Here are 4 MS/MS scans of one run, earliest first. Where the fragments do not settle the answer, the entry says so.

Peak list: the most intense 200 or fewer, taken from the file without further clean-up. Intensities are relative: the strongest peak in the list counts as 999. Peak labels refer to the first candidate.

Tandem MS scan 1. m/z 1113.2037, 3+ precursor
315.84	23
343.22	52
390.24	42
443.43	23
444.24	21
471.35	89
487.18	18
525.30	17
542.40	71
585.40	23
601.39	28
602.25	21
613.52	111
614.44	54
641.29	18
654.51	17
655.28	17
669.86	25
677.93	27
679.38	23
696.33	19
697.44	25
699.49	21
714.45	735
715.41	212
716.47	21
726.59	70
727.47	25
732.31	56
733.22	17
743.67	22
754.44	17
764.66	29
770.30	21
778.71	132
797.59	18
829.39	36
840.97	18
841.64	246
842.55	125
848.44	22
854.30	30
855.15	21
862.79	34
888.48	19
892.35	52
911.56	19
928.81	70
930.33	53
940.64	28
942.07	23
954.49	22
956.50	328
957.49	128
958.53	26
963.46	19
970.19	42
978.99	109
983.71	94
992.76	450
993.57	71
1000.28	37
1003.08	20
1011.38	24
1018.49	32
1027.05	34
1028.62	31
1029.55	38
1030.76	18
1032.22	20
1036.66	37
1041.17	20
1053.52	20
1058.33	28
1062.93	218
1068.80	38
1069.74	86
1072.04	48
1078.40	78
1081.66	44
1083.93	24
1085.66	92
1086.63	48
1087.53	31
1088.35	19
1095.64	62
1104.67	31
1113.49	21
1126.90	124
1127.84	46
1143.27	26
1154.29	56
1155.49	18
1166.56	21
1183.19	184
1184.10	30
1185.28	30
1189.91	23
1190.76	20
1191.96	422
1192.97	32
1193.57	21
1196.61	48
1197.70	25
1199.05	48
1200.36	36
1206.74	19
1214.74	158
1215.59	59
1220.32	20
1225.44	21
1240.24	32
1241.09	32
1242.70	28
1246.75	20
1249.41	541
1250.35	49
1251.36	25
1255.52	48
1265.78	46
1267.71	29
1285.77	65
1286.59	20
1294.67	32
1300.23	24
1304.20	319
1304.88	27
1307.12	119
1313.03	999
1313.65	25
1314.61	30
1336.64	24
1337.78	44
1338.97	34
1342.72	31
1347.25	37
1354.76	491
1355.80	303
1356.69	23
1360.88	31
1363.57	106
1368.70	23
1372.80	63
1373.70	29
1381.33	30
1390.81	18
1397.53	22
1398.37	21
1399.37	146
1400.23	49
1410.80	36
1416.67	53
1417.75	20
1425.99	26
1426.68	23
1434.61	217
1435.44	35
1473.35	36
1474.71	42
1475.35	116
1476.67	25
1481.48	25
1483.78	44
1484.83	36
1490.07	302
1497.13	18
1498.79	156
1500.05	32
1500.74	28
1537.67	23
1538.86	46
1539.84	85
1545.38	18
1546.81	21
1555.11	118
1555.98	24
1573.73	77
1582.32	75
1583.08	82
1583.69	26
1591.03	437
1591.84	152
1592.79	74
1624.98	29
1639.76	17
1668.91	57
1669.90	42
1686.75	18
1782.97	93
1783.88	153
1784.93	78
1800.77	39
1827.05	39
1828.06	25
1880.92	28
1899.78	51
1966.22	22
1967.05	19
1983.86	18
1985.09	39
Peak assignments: 1313.03 = b24^2, 714.45 = y8, 1249.41 = y26^2, 1354.76 = y15, 992.76 = b17^2, 1191.96 = y25^2, 956.50 = b7 or y30^3, 1355.80 = y15+i, 841.64 = b6, 1062.93 = y23^2, 1434.61 = y30^2, 715.41 = y8+i, 1214.74 = b9, 778.71 = b13^2, 842.55 = b6+i, 1126.90 = b20^2 or y24^2, 613.52 = b4, 1363.57 = y28^2, 983.71 = b17-18^2, 1782.97 = y19, 1085.66 = b8, 471.35 = b2, 1069.74 = b19^2, 1582.32 = b31^2, 542.40 = b3, 726.59 = b5, 1285.77 = b10, 1215.59 = b9+i, 614.44 = b4+i, 1538.86 = b13-17, 1483.78 = y16, 390.24 = y4, 1029.55 = y11, 829.39 = y9, 1484.83 = y16+i, 1027.05 = y22^2, 1342.72 = b11, 1267.71 = b10-18, 601.39 = y7, 697.44 = y8-17, 727.47 = b5+i, 443.43 = a2, 1286.59 = b10+i
Assignment: [+229.1629]-LQAALDDEEAGGRPAMEPGNGSLDLGGD[-18.0106]SAGR (likely); or [+229.1629]-LQAALDDEEAGGRPAMEPGNGSLD[-18.0106]LGGDSAGR (unlikely)
Positional isomers that this scan does not fully resolve.

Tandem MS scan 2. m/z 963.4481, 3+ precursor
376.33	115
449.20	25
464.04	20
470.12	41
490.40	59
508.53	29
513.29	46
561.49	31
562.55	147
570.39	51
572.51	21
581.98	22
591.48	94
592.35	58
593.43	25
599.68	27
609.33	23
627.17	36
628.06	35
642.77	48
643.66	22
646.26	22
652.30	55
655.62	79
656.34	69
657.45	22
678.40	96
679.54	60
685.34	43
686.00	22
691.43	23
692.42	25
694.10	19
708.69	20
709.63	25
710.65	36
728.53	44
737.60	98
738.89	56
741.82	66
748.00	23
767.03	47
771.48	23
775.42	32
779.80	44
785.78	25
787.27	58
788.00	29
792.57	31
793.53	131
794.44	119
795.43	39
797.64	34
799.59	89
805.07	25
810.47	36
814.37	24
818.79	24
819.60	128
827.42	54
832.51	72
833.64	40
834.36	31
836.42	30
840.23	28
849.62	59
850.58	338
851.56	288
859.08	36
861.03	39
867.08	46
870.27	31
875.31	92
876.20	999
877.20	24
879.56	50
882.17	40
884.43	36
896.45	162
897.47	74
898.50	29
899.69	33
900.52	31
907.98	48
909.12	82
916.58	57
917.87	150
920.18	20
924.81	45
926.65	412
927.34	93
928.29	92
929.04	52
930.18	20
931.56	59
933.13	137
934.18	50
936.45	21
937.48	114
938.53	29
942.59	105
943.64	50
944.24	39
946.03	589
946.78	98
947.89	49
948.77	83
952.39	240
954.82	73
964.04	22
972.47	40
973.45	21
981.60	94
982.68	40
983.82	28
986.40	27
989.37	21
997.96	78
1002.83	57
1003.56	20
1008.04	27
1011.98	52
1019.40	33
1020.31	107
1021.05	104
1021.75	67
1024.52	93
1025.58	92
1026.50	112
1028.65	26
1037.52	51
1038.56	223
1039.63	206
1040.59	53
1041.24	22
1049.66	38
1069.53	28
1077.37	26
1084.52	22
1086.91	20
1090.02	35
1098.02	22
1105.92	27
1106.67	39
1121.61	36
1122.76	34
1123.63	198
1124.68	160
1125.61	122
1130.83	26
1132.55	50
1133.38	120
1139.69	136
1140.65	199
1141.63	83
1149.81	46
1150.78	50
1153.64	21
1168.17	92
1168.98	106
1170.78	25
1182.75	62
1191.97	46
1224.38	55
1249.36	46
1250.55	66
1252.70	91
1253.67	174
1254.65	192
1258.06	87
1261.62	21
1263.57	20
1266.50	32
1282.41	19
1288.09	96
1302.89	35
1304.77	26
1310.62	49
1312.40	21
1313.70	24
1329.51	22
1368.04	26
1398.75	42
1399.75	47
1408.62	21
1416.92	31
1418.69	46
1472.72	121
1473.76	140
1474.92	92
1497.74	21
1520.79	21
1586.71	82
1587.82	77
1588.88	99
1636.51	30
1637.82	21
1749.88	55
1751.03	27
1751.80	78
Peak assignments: 850.58 = y6, 1038.56 = y8, 1140.65 = b18-18^2, 1123.63 = b7, 896.45 = b5, 1124.68 = b7+i, 933.13 = y15^2, 1139.69 = y9, 793.53 = y5, 1472.72 = b10, 376.33 = y1, 1020.31 = b15^2, 678.40 = y4, 981.60 = y7, 591.48 = y3, 1024.52 = b6, 1252.70 = b8, 1586.71 = b11, 1587.82 = b11+i, 897.47 = b5+i, 832.51 = y6-18, 1749.88 = b12, 982.68 = y7+i, 833.64 = y6-18+i, 1751.03 = b12+i
Assignment: [+229.1629]-FMC[+57.0215]EVQVEGYNYTGMGN[+0.9840]STNK[+229.1629] (probable); or [+229.1629]-FMC[+57.0215]EVQVEGYNYTGMGNSTN[+0.9840]K[+229.1629] (unlikely)
Positional isomers that this scan does not fully resolve.
PTMs: a TMT 6/10/11-plex tag on the N-terminus, carbamidomethylation on C3, deamidation on N17 and a TMT 6/10/11-plex tag on K21; Intensity explained: 21%; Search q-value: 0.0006; Residues whose order the peaks leave open: F1-V5, G9-Y10, T19-N20

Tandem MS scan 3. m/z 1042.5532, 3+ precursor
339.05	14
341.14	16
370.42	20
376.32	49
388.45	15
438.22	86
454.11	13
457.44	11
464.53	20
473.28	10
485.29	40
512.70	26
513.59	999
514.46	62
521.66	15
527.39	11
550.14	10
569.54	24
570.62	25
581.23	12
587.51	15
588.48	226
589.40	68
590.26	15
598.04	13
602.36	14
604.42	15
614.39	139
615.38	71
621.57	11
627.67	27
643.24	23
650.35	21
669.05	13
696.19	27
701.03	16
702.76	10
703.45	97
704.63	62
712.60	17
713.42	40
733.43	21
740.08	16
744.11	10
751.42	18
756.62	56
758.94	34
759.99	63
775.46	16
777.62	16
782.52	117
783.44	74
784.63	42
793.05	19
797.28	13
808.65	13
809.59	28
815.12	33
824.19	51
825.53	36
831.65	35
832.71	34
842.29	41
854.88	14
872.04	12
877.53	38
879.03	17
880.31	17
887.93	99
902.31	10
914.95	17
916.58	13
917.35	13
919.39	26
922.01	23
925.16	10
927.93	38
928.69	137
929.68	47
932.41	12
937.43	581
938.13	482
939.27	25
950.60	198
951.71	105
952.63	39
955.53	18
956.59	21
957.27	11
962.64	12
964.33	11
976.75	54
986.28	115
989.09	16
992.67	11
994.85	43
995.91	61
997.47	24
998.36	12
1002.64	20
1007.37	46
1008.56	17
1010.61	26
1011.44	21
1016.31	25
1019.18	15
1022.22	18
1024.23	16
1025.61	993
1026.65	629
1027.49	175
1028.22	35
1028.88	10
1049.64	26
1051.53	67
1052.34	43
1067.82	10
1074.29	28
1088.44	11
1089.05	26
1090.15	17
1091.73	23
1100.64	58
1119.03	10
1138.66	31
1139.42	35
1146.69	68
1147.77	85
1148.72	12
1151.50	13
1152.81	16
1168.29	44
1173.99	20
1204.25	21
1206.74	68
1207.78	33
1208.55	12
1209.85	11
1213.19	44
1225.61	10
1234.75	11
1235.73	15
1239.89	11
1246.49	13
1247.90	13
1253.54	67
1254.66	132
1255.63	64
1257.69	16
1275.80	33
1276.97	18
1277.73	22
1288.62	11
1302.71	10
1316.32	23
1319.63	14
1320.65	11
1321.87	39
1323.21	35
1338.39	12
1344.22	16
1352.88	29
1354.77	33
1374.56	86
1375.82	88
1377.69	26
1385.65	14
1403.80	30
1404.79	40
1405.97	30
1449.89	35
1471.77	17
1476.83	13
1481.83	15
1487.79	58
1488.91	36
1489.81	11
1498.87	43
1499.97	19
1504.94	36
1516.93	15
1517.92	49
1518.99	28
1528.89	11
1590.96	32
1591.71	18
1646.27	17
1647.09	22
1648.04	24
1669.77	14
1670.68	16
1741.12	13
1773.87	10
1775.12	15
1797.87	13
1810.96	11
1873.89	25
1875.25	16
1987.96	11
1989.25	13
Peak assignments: 513.59 = y8^2, 1025.61 = y8, 1026.65 = y8+i, 937.43 = b16^2, 588.48 = y3, 950.60 = b8, 614.39 = b4, 782.52 = b6, 951.71 = b8+i, 887.93 = b15^2, 703.45 = y4, 1375.82 = b25^2 or a12, 783.44 = b6+i, 615.38 = b4+i, 1146.69 = b10, 589.40 = y3+i, 376.32 = y1, 1498.87 = b13-18, 485.29 = b3, 831.65 = y6, 758.94 = b13^2, 1275.80 = b11, 1138.66 = y9, 1403.80 = b12, 1352.88 = y11, 1499.97 = b13-18+i, 1276.97 = b11+i
Assignment: [+229.1629]-PASEPAPAPVEQLEQVDLPPGADPDK[+229.1629] (confident)
PTMs: a TMT 6/10/11-plex tag on the N-terminus and a TMT 6/10/11-plex tag on K26; Intensity explained: 49%; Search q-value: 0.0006; Residues whose order the peaks leave open: P1-S3, P5-A6, P7-A8, P9-V10, E14-Q15, G21-A22, P24-D25

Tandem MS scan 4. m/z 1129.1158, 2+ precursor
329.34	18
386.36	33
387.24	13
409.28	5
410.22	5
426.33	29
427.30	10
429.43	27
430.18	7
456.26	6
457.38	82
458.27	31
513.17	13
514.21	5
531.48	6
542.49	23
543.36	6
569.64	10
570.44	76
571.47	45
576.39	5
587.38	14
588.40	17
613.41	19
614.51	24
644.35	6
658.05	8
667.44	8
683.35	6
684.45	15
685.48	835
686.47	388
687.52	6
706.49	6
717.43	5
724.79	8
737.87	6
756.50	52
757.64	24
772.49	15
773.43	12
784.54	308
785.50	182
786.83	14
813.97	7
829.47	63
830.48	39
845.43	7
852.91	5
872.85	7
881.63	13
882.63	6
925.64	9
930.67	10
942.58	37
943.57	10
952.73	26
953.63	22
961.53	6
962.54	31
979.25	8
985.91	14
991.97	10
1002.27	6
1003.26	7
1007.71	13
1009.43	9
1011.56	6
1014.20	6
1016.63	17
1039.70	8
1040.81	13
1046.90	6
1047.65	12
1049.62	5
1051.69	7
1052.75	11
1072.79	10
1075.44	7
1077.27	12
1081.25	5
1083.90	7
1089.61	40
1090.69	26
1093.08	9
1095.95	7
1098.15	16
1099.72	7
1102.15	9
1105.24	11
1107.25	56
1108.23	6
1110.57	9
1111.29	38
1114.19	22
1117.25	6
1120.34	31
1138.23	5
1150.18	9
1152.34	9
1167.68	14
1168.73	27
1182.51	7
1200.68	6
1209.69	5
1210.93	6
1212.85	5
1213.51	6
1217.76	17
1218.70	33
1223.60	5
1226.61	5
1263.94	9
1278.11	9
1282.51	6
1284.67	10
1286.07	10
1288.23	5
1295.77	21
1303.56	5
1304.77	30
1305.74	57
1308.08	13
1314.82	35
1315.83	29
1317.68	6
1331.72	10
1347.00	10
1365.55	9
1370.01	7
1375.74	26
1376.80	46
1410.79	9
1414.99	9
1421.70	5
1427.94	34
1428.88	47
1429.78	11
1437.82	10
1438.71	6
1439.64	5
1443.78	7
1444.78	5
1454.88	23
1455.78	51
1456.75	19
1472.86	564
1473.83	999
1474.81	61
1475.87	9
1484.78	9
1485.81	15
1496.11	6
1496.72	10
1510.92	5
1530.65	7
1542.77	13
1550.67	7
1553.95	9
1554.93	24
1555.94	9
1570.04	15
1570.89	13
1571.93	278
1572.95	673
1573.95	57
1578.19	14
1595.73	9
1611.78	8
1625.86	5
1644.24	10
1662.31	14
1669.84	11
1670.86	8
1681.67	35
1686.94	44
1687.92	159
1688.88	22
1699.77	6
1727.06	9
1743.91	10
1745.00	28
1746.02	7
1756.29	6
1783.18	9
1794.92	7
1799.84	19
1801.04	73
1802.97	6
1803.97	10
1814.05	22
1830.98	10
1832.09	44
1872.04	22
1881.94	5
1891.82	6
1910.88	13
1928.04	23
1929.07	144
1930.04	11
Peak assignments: 1473.83 = y15, 685.48 = y7 or b5, 1572.95 = y16 or b14, 784.54 = b6, 785.50 = b6+i, 1687.92 = y17, 1929.07 = y20 or b18, 457.38 = b3, 570.44 = b4, 1801.04 = y18, 829.47 = y9, 1474.81 = y15+i, 1305.74 = y13, 756.50 = a6, 1455.78 = y15-18, 1428.88 = b12, 1376.80 = y14, 1832.09 = b17, 1089.61 = y11, 830.48 = y9+i, 942.58 = y10, 1218.70 = y12, 386.36 = b2, 458.27 = b3+i, 1120.34 = precursor-18^2, 1315.83 = b11, 426.33 = y4, 1745.00 = b16, 1168.73 = b10, 429.43 = a3, 952.73 = b8, 1090.69 = y11+i, 614.51 = y6, 542.49 = a4, 1814.05 = b17-18, 1872.04 = y19, 1688.88 = y17+i, 1456.75 = y15-18+i, 1429.78 = b12+i, 427.30 = y4+i, 943.57 = y10+i, 1746.02 = b16+i
Assignment: [+229.1629]-VGALDVPASQ[+0.9840]FLGSATSPGPR (possible); or [+229.1629]-VGALDVPASQFLGSATSPGPR as its M+1 isotope (unlikely)
Either deamidation, or the instrument picked a heavier isotope.

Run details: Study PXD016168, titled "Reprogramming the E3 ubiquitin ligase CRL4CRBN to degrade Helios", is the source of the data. The biological source of the sample is Homo sapiens. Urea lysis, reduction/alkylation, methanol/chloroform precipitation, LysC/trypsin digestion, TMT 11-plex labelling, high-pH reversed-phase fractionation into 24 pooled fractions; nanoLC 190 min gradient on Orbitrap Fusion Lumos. Experimental condition: run type: fraction series; strain: Jurkat; material: cells; health: T-cell acute lymphoblastic leukemia cell line; time: 4 hours; tmt channels: vehicle (DMSO) x3, ALV1 1 µM, ALV2 1 µM; fraction: 20. Proteins were cut into peptides with trypsin. Acquisition: CID on Orbitrap Fusion Lumos. Fragment masses are of low resolution, good to about 0.5 m/z.